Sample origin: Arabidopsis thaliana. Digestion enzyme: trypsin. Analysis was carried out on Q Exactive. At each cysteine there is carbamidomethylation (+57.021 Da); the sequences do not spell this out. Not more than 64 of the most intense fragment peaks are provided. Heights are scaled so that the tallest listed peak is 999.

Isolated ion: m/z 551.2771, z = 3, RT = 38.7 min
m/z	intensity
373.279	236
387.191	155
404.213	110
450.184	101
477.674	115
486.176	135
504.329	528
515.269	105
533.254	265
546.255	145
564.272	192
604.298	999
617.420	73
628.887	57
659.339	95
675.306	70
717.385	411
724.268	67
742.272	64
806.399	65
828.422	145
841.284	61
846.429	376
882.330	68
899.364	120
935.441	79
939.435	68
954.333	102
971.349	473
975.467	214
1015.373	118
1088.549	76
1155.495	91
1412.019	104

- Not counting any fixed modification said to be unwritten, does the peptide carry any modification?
  No modification to report.

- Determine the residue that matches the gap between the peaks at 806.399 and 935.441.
  The observed gap, 129.042, agrees with the residue mass of glutamate (E), 129.043.

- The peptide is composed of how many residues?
  14 amino acid residues.

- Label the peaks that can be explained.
  404.213 y3 +QEK
533.254 y4 +E
604.298 y5 +A
717.385 y6 +I
846.429 y7 +E
975.467 y8 +E
1088.549 y9 +L
564.272 b5
806.399 b7 +LE
935.441 b8 +E
387.191 y3-NH3
828.422 y7-H2O
546.255 b5-H2O
659.339 b6-H2O

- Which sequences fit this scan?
  * TLGYELEEIAEQEK: 99%

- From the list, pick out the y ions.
  y3, y4, y5, y6, y7, y8 and y9.

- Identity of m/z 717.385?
  m/z 717.385: y6, the last 6 residues (IAEQEK), charge 1+.

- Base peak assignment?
  The identity of the m/z 604.298 peak is y5: the last 5 residues (AEQEK), charge 1+.